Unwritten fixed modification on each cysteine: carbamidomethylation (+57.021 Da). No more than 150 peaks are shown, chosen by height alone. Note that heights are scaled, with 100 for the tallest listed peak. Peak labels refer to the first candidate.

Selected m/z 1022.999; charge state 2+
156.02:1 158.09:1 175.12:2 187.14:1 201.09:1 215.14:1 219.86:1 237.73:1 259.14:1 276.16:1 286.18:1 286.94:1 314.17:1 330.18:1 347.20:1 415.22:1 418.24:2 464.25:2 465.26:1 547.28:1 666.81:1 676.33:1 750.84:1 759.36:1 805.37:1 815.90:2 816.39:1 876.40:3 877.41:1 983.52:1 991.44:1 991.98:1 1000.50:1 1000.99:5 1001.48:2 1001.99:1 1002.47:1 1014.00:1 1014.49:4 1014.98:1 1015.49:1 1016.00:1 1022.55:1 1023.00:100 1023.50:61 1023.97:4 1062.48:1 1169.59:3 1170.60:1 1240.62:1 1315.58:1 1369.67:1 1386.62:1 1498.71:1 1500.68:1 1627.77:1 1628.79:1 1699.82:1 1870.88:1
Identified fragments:
- 175.12: y1
- 276.16: y2
- 347.20: y3
- 418.24: y4
- 547.28: y5
- 676.33: y6
- 805.37: y7
- 876.40: y8
- 991.44: y9
- 1062.48: y10
- 666.81: y12^2
- 759.36: y14^2
- 815.90: y15^2
- 215.14: b2
- 286.18: b3
- 415.22: b4
- 983.52: b9
- 1169.59: b11
- 1240.62: b12
- 1369.67: b13
- 1498.71: b14
- 1627.77: b15
- 1870.88: b18
- 158.09: y1-NH3
- 259.14: y2-NH3
- 330.18: y3-NH3
- 1315.58: y12-NH3
- 1386.62: y13-NH3
- 1500.68: y14-NH3
- 750.84: y14-NH3^2
- 187.14: a2
- 1014.00: precursor-H2O^2
- 1014.49: precursor-NH3^2
- 1023.00: precursor^2
- 201.09: AE internal
- 314.17: LAE internal
- 816.39: y15^2 13C
- 877.41: y8 13C
- 1023.50: precursor^2 13C
- 1170.60: b11 13C
Leading candidate: TLAEINANRADAEEEAATR, 0.99
Mods: none; Backbone bonds with an ion: 15 of 18; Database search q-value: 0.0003; Protein: Cytoplasmic dynein 1 intermediate chain 2 (DYNC1I2, Q13409); Position in protein: 617-635; Taxon: Homo sapiens; Order not shown by the fragments: T1-L2, N6-A7, N8-R9

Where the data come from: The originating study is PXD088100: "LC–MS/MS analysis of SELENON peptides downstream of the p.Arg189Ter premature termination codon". organism=Homo sapiens. The digest was prepared with trypsin. MS/MS on Q Exactive, fragmentation by HCD.